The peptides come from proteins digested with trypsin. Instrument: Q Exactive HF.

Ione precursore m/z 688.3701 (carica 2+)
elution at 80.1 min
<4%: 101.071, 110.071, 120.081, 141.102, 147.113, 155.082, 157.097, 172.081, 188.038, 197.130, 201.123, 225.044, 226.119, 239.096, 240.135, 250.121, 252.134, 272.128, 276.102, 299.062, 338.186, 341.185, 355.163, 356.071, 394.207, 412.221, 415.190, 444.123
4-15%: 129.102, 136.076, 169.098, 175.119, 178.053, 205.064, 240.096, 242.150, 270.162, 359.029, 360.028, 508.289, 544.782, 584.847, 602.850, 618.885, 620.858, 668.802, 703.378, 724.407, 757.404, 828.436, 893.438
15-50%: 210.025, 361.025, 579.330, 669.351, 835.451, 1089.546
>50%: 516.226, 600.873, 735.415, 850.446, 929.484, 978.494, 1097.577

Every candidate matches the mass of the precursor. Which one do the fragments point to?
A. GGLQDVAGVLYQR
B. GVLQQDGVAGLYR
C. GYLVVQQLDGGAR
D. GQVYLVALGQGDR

GVLQQDGVAGLYR, candidate B. Matched ions (b and y): 3 for A, 8 for B, 1 for C and 1 for D.

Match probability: 99%
Assigned peaks: 978.494 (y(9)) | 850.446 (y(8)) | 735.415 (y(7)) | 1089.546 (y(10)-NH3) | 579.330 (y(5)) | 544.782 (y(10)-H2O²⁺) | 175.119 (y(1)) | 242.150 (internal LQ) | 129.102 (a(2)) | 508.289 (y(4)) | 136.076 (Imm-Y) | 157.097 (b(2)) | 338.186 (y(2)) | 101.071 (Imm-Q)